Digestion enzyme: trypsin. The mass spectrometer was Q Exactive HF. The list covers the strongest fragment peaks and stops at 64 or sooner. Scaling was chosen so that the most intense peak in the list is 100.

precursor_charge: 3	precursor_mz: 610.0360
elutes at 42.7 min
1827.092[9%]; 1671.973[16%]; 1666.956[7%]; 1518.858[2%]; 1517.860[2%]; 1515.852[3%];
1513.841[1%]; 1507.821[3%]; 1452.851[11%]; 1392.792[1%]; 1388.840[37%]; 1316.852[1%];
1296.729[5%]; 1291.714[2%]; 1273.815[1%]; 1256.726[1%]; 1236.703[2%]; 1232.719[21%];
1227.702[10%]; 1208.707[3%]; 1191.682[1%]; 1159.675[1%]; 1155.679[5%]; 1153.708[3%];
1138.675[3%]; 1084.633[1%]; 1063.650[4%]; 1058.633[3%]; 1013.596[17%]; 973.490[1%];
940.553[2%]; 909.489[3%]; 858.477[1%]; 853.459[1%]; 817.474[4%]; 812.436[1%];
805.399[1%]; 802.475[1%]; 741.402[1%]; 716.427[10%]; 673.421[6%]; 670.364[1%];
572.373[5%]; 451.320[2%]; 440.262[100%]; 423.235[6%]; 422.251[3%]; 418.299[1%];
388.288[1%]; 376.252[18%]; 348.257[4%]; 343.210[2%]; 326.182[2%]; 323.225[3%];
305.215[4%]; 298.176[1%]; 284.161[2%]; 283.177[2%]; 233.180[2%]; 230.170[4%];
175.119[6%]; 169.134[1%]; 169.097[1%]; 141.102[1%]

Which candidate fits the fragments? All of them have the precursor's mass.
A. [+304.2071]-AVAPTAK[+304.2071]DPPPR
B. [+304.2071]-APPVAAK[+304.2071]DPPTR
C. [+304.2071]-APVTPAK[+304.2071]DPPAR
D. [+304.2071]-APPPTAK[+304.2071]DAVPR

C. Matches (b and y ions) = 5 for A, 4 for B, 12 for C and 3 for D.

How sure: 0.99
Annotation: 141.102 is int. PA-CO; 169.097 is int. PA; 175.119 is y1; 298.176 is int. PVT; 305.215 is tag ion; 326.182 is y3-NH3; 343.210 is y3; 348.257 is a1; 376.252 is b1; 422.251 is y4-H2O; 423.235 is y4-NH3; 440.262 is y4; 572.373 is b3; 673.421 is b4; 716.427 is int. PAK[+304.2071]D; 1058.633 is y7; 1155.679 is y8; 1256.726 is y9; 1273.815 is b7; 1388.840 is b8; 1452.851 is y11